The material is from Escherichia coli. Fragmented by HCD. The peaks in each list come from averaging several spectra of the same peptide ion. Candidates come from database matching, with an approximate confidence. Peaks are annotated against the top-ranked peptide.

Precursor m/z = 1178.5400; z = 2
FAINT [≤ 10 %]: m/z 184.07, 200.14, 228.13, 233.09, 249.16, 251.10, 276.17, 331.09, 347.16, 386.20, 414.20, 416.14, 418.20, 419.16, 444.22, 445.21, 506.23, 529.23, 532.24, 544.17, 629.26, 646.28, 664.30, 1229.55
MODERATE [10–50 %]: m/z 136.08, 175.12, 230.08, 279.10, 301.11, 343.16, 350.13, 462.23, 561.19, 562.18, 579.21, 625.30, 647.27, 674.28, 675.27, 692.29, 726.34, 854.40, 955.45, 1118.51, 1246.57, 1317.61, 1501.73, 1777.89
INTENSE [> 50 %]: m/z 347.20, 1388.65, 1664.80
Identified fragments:
y1 175.12
y2 276.17
y3 347.20
y4 462.23
y5 625.30
y6 726.34
y7 854.40
y8 955.45
y9 1118.51
y10 1246.57
y11 1317.61
y12 1388.65
y13 1501.73
y14 1664.80
y15 1777.89
b2 279.10
b3 350.13
b5 579.21
b6 692.29
y4-H2O 444.22
y4-NH3 445.21
y10-NH3 1229.55
b5-H2O 561.19
b5-NH3 562.18
b6-H2O 674.28
b6-NH3 675.27
a2 251.10
a6 664.30
int. NI-CO 200.14
int. NI 228.13
int. N[Deamidated]N 230.08
int. AN[Deamidated]N 301.11
int. N[Deamidated]NI 343.16
int. AN[Deamidated]NI 414.20
int. DAN[Deamidated]N 416.14
int. N[Deamidated]NIY 506.23
Y immonium 136.08
Putative peptide: YDAN[Deamidated]NIYLAAQYTQTYN[Deamidated]ATR 0.70 / YDANN[Deamidated]IYLAAQYTQTYN[Deamidated]ATR 0.30
The peaks do not settle the modification site.
Source protein: Outer membrane porin C (ompC, P06996)